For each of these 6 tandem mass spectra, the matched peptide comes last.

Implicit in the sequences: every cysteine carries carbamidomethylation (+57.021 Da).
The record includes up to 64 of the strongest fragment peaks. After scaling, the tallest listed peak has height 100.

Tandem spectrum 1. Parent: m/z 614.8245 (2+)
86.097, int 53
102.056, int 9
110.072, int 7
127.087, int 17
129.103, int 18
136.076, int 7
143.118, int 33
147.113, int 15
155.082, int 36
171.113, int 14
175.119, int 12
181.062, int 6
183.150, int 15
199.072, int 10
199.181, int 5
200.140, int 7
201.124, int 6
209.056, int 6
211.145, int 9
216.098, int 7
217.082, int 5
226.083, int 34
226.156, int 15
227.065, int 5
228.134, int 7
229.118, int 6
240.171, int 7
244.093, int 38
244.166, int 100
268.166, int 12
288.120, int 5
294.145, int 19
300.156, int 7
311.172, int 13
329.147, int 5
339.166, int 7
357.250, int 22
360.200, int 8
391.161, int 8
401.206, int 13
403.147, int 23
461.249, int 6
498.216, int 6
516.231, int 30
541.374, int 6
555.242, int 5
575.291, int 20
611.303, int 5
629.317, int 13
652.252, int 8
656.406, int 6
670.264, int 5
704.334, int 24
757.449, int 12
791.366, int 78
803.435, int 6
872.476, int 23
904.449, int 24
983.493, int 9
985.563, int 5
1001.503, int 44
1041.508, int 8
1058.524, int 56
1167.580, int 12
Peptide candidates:
* ENIDTDAIIPK (confidence 0.99)
Modifications: none
Error: -0.2 ppm
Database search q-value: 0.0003
Protein: 3-isopropylmalate dehydratase (SMACR_01760, A0A8S8ZY95)
Explained peaks:
86.097, int 53 <L/I immonium>
102.056, int 9 <a(1)+>
110.072, int 7 <?>
127.087, int 17 <?>
129.103, int 18 <y(1)-H2O+>
136.076, int 7 <?>
143.118, int 33 <?>
147.113, int 15 <y(1)+>
155.082, int 36 <?>
171.113, int 14 <?>
175.119, int 12 <?>
181.062, int 6 <?>
183.150, int 15 <?>
199.072, int 10 <?>
199.181, int 5 <?>
200.140, int 7 <?>
201.124, int 6 <?>
209.056, int 6 <?>
211.145, int 9 <?>
216.098, int 7 <a(2)+>
217.082, int 5 <?>
226.083, int 34 <b(2)-H2O+>
226.156, int 15 <y(2)-H2O+>
227.065, int 5 <b(2)-NH3+>
228.134, int 7 <?>
229.118, int 6 <?>
240.171, int 7 <?>
244.093, int 38 <b(2)+>
244.166, int 100 <y(2)+>
268.166, int 12 <?>
288.120, int 5 <int(TDA)>
294.145, int 19 <?>
300.156, int 7 <int(DAI)>
311.172, int 13 <?>
329.147, int 5 <?>
339.166, int 7 <b(3)-H2O+>
357.250, int 22 <y(3)+>
360.200, int 8 <?>
391.161, int 8 <?>
401.206, int 13 <int(TDAI)>
403.147, int 23 <int(DTDA)>
461.249, int 6 <?>
498.216, int 6 <?>
516.231, int 30 <?>
541.374, int 6 <y(5)+>
555.242, int 5 <b(5)-H2O+>
575.291, int 20 <?>
611.303, int 5 <?>
629.317, int 13 <?>
652.252, int 8 <?>
656.406, int 6 <y(6)+>
670.264, int 5 <b(6)-H2O+>
704.334, int 24 <?>
757.449, int 12 <y(7)+>
791.366, int 78 <?>
803.435, int 6 <?>
872.476, int 23 <y(8)+>
904.449, int 24 <?>
983.493, int 9 <?>
985.563, int 5 <y(9)+>
1001.503, int 44 <?>
1041.508, int 8 <?>
1058.524, int 56 <?>
1167.580, int 12 <?>

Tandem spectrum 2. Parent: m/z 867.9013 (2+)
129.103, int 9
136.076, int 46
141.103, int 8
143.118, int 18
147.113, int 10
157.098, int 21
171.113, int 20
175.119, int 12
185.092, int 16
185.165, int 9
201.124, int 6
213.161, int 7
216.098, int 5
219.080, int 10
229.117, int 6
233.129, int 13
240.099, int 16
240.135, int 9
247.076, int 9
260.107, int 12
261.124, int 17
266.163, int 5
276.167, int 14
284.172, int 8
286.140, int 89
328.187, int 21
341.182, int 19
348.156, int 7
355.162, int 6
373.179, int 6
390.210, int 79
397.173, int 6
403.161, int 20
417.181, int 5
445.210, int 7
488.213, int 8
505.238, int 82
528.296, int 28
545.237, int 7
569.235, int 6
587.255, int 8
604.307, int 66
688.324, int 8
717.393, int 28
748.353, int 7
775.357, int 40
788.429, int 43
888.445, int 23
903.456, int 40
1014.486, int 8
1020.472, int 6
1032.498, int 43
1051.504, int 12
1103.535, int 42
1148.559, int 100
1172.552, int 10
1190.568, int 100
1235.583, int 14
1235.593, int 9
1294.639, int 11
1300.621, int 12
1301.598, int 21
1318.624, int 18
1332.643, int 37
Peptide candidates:
* [Gln->pyro-Glu]-QQYPSPYISCPFHK (confidence 0.99)
Modifications: cyclisation to pyroglutamate on the N-terminus
Error: +0.5 ppm
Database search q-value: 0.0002
Protein: Nitrite reductase [NAD(P)H] (SMACR_03842, A0A8S9A529)
Explained peaks:
129.103, int 9 <y(1)-H2O+>
136.076, int 46 <Y immonium>
141.103, int 8 <?>
143.118, int 18 <?>
147.113, int 10 <y(1)+>
157.098, int 21 <?>
171.113, int 20 <?>
175.119, int 12 <?>
185.092, int 16 <?>
185.165, int 9 <?>
201.124, int 6 <?>
213.161, int 7 <?>
216.098, int 5 <?>
219.080, int 10 <?>
229.117, int 6 <?>
233.129, int 13 <?>
240.099, int 16 <b(2)+>
240.135, int 9 <?>
247.076, int 9 <?>
260.107, int 12 <?>
261.124, int 17 <?>
266.163, int 5 <y(2)-H2O+>
276.167, int 14 <?>
284.172, int 8 <y(2)+>
286.140, int 89 <?>
328.187, int 21 <?>
341.182, int 19 <?>
348.156, int 7 <int(YPS)>
355.162, int 6 <?>
373.179, int 6 <?>
390.210, int 79 <?>
397.173, int 6 <?>
403.161, int 20 <b(3)+>
417.181, int 5 <?>
445.210, int 7 <int(YPSP)>
488.213, int 8 <?>
505.238, int 82 <?>
528.296, int 28 <y(4)+>
545.237, int 7 <?>
569.235, int 6 <b(5)-H2O+>
587.255, int 8 <?>
604.307, int 66 <?>
688.324, int 8 <y(5)+>
717.393, int 28 <?>
748.353, int 7 <y(12)++>
775.357, int 40 <y(6)+>
788.429, int 43 <?>
888.445, int 23 <y(7)+>
903.456, int 40 <?>
1014.486, int 8 <?>
1020.472, int 6 <?>
1032.498, int 43 <?>
1051.504, int 12 <y(8)+>
1103.535, int 42 <?>
1148.559, int 100 <y(9)+>
1172.552, int 10 <?>
1190.568, int 100 <?>
1235.583, int 14 <y(10)+>
1235.593, int 9 <?>
1294.639, int 11 <?>
1300.621, int 12 <?>
1301.598, int 21 <?>
1318.624, int 18 <?>
1332.643, int 37 <y(11)+>

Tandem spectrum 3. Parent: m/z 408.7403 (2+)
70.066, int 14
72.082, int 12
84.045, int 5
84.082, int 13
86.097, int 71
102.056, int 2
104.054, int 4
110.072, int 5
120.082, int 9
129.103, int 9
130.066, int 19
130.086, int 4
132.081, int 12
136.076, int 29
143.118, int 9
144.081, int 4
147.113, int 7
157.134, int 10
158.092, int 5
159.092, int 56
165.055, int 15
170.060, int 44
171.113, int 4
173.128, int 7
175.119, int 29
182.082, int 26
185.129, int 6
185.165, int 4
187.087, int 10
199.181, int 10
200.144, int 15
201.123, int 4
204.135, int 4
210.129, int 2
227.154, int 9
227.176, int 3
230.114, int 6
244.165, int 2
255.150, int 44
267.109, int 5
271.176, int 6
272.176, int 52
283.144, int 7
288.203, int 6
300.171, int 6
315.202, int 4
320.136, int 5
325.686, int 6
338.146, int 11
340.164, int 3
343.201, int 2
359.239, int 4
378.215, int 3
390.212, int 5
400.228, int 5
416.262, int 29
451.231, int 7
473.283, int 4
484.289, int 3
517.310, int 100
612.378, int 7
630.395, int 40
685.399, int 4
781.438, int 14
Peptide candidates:
* WLTGAIR (confidence 0.99)
Modifications: none
Error: +0.8 ppm
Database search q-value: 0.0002
Protein: S-adenosyl-L-methionine-dependent methyltransferase (SMACR_06301, A0A8S8Z9E5)
Explained peaks:
70.066, int 14 <?>
72.082, int 12 <?>
84.045, int 5 <?>
84.082, int 13 <?>
86.097, int 71 <L/I immonium>
102.056, int 2 <?>
104.054, int 4 <?>
110.072, int 5 <?>
120.082, int 9 <?>
129.103, int 9 <?>
130.066, int 19 <?>
130.086, int 4 <?>
132.081, int 12 <?>
136.076, int 29 <?>
143.118, int 9 <?>
144.081, int 4 <?>
147.113, int 7 <?>
157.134, int 10 <int(AI-CO)>
158.092, int 5 <y(1)-NH3+>
159.092, int 56 <W immonium>
165.055, int 15 <?>
170.060, int 44 <?>
171.113, int 4 <?>
173.128, int 7 <?>
175.119, int 29 <y(1)+>
182.082, int 26 <?>
185.129, int 6 <int(AI)>
185.165, int 4 <?>
187.087, int 10 <?>
199.181, int 10 <?>
200.144, int 15 <?>
201.123, int 4 <?>
204.135, int 4 <?>
210.129, int 2 <?>
227.154, int 9 <?>
227.176, int 3 <?>
230.114, int 6 <int(TGA)>
244.165, int 2 <?>
255.150, int 44 <?>
267.109, int 5 <?>
271.176, int 6 <y(2)-NH3+>
272.176, int 52 <a(2)+>
283.144, int 7 <?>
288.203, int 6 <y(2)+>
300.171, int 6 <b(2)+>
315.202, int 4 <?>
320.136, int 5 <?>
325.686, int 6 <?>
338.146, int 11 <?>
340.164, int 3 <?>
343.201, int 2 <int(LTGA)>
359.239, int 4 <y(3)+>
378.215, int 3 <?>
390.212, int 5 <?>
400.228, int 5 <precursor-NH3++>
416.262, int 29 <y(4)+>
451.231, int 7 <?>
473.283, int 4 <?>
484.289, int 3 <?>
517.310, int 100 <y(5)+>
612.378, int 7 <y(6)-H2O+>
630.395, int 40 <y(6)+>
685.399, int 4 <?>
781.438, int 14 <?>

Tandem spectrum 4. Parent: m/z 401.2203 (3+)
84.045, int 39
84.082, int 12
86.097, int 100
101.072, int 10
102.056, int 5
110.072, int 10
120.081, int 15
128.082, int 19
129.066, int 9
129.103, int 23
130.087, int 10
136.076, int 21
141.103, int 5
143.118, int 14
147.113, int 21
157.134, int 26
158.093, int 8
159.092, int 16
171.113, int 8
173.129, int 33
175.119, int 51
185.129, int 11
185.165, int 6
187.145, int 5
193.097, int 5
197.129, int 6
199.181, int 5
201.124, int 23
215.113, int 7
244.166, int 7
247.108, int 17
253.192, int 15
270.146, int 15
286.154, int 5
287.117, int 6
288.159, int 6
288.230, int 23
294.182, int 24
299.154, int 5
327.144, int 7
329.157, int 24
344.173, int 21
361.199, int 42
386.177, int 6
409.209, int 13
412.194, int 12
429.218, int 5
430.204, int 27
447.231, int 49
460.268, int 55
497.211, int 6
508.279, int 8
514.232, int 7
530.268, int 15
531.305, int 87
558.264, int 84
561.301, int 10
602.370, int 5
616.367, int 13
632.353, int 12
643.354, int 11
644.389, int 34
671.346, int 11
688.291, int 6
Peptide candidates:
* RGDTQLAVWR (confidence 0.99)
Modifications: none
Error: +2.3 ppm
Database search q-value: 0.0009
Protein: Nitrite reductase [NAD(P)H] (SMACR_03842, A0A8S9A529)
Explained peaks:
84.045, int 39 <Q-NH3 immonium>
84.082, int 12 <?>
86.097, int 100 <L/I immonium>
101.072, int 10 <Q immonium>
102.056, int 5 <?>
110.072, int 10 <?>
120.081, int 15 <?>
128.082, int 19 <?>
129.066, int 9 <?>
129.103, int 23 <?>
130.087, int 10 <?>
136.076, int 21 <?>
141.103, int 5 <?>
143.118, int 14 <int(AV-CO)>
147.113, int 21 <?>
157.134, int 26 <int(LA-CO)>
158.093, int 8 <y(1)-NH3+>
159.092, int 16 <W immonium>
171.113, int 8 <int(AV)>
173.129, int 33 <?>
175.119, int 51 <y(1)+>
185.129, int 11 <int(LA)>
185.165, int 6 <?>
187.145, int 5 <?>
193.097, int 5 <?>
197.129, int 6 <?>
199.181, int 5 <?>
201.124, int 23 <?>
215.113, int 7 <?>
244.166, int 7 <?>
247.108, int 17 <?>
253.192, int 15 <?>
270.146, int 15 <?>
286.154, int 5 <int(VW)>
287.117, int 6 <?>
288.159, int 6 <?>
288.230, int 23 <?>
294.182, int 24 <?>
299.154, int 5 <?>
327.144, int 7 <?>
329.157, int 24 <b(3)+>
344.173, int 21 <y(2)-NH3+>
361.199, int 42 <y(2)+>
386.177, int 6 <?>
409.209, int 13 <?>
412.194, int 12 <b(4)-H2O+>
429.218, int 5 <?>
430.204, int 27 <b(4)+>
447.231, int 49 <?>
460.268, int 55 <y(3)+>
497.211, int 6 <?>
508.279, int 8 <?>
514.232, int 7 <?>
530.268, int 15 <a(5)+>
531.305, int 87 <y(4)+>
558.264, int 84 <b(5)+>
561.301, int 10 <?>
602.370, int 5 <?>
616.367, int 13 <?>
632.353, int 12 <?>
643.354, int 11 <a(6)+>
644.389, int 34 <y(5)+>
671.346, int 11 <b(6)+>
688.291, int 6 <?>

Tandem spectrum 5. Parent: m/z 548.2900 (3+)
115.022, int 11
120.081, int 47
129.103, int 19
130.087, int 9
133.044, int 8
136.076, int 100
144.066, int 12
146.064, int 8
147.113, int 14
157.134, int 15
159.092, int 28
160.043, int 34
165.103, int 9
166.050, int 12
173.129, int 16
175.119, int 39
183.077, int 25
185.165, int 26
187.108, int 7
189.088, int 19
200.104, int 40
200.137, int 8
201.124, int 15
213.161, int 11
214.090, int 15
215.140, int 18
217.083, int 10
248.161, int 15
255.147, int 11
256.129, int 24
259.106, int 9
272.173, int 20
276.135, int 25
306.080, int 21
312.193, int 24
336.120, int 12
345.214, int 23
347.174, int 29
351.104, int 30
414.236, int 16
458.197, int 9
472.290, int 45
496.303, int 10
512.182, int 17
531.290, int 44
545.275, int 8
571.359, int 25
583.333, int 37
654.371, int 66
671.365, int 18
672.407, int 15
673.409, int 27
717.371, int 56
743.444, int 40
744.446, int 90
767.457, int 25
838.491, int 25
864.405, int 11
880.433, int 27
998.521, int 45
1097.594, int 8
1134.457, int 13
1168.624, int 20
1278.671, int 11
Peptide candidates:
* AQFQAVCAIASALHR (confidence 0.99)
Modifications: only the fixed ones
Error: +4.4 ppm
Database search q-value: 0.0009
Protein: Vacuolar protein sorting-associated protein 35 (SMACR_01064, A0A8S8ZM29)
Explained peaks:
115.022, int 11 <?>
120.081, int 47 <F immonium>
129.103, int 19 <?>
130.087, int 9 <?>
133.044, int 8 <C(cam) immonium>
136.076, int 100 <?>
144.066, int 12 <?>
146.064, int 8 <?>
147.113, int 14 <?>
157.134, int 15 <?>
159.092, int 28 <?>
160.043, int 34 <?>
165.103, int 9 <?>
166.050, int 12 <?>
173.129, int 16 <?>
175.119, int 39 <y(1)+>
183.077, int 25 <b(2)-NH3+>
185.165, int 26 <?>
187.108, int 7 <?>
189.088, int 19 <?>
200.104, int 40 <b(2)+>
200.137, int 8 <?>
201.124, int 15 <?>
213.161, int 11 <?>
214.090, int 15 <?>
215.140, int 18 <?>
217.083, int 10 <?>
248.161, int 15 <?>
255.147, int 11 <?>
256.129, int 24 <?>
259.106, int 9 <?>
272.173, int 20 <?>
276.135, int 25 <?>
306.080, int 21 <?>
312.193, int 24 <?>
336.120, int 12 <?>
345.214, int 23 <?>
347.174, int 29 <b(3)+>
351.104, int 30 <?>
414.236, int 16 <?>
458.197, int 9 <?>
472.290, int 45 <?>
496.303, int 10 <y(4)+>
512.182, int 17 <?>
531.290, int 44 <?>
545.275, int 8 <?>
571.359, int 25 <?>
583.333, int 37 <y(5)+>
654.371, int 66 <y(6)+>
671.365, int 18 <?>
672.407, int 15 <?>
673.409, int 27 <?>
717.371, int 56 <?>
743.444, int 40 <?>
744.446, int 90 <?>
767.457, int 25 <y(7)+>
838.491, int 25 <y(8)+>
864.405, int 11 <?>
880.433, int 27 <?>
998.521, int 45 <y(9)+>
1097.594, int 8 <y(10)+>
1134.457, int 13 <?>
1168.624, int 20 <y(11)+>
1278.671, int 11 <y(12)-H2O+>

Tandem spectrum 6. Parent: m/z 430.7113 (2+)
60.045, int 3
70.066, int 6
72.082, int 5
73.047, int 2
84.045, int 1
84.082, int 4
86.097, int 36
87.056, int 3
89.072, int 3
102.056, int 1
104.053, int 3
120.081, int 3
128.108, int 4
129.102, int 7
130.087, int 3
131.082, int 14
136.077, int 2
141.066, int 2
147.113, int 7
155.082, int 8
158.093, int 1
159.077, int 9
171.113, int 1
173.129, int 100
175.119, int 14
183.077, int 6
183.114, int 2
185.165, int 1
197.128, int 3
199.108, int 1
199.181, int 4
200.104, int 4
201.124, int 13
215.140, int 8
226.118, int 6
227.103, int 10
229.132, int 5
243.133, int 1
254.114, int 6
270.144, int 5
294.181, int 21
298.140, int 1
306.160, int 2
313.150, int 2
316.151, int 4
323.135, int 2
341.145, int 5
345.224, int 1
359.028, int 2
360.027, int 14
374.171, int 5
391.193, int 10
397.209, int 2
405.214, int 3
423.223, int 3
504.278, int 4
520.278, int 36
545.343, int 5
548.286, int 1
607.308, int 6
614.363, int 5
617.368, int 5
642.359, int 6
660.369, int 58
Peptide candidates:
* [Gln->pyro-Glu]-QAASPEFK (confidence 0.99)
Modifications: cyclisation to pyroglutamate on the N-terminus
Error: +0.5 ppm
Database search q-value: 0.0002
Protein: Serine hydroxymethyltransferase (SMACR_03713, A0A8S9A4H1)
Explained peaks:
60.045, int 3 <S immonium>
70.066, int 6 <P immonium>
72.082, int 5 <?>
73.047, int 2 <?>
84.045, int 1 <a(1)+>
84.082, int 4 <K-NH3 immonium>
86.097, int 36 <?>
87.056, int 3 <?>
89.072, int 3 <?>
102.056, int 1 <E immonium>
104.053, int 3 <?>
120.081, int 3 <F immonium>
128.108, int 4 <?>
129.102, int 7 <y(1)-H2O+>
130.087, int 3 <y(1)-NH3+>
131.082, int 14 <?>
136.077, int 2 <?>
141.066, int 2 <?>
147.113, int 7 <y(1)+>
155.082, int 8 <a(2)+>
158.093, int 1 <?>
159.077, int 9 <?>
171.113, int 1 <?>
173.129, int 100 <?>
175.119, int 14 <?>
183.077, int 6 <b(2)+>
183.114, int 2 <?>
185.165, int 1 <?>
197.128, int 3 <?>
199.108, int 1 <?>
199.181, int 4 <?>
200.104, int 4 <?>
201.124, int 13 <?>
215.140, int 8 <?>
226.118, int 6 <a(3)+>
227.103, int 10 <?>
229.132, int 5 <?>
243.133, int 1 <?>
254.114, int 6 <b(3)+>
270.144, int 5 <?>
294.181, int 21 <y(2)+>
298.140, int 1 <?>
306.160, int 2 <?>
313.150, int 2 <a(4)+>
316.151, int 4 <?>
323.135, int 2 <b(4)-H2O+>
341.145, int 5 <b(4)+>
345.224, int 1 <?>
359.028, int 2 <?>
360.027, int 14 <?>
374.171, int 5 <int(PEF)>
391.193, int 10 <?>
397.209, int 2 <?>
405.214, int 3 <y(3)-H2O+>
423.223, int 3 <y(3)+>
504.278, int 4 <?>
520.278, int 36 <y(4)+>
545.343, int 5 <?>
548.286, int 1 <?>
607.308, int 6 <y(5)+>
614.363, int 5 <?>
617.368, int 5 <?>
642.359, int 6 <?>
660.369, int 58 <?>

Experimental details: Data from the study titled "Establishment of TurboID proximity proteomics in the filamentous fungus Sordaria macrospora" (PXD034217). Sample species: Sordaria macrospora. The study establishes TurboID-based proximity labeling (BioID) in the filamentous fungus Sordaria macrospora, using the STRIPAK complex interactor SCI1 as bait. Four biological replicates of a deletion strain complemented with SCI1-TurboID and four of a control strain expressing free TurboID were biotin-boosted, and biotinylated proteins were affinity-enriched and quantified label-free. The enzyme used for digestion was trypsin. The experiment used Q Exactive HF as its mass spectrometer. Fragment m/z values are singly charged equivalents where a charge could be assigned, and as recorded otherwise.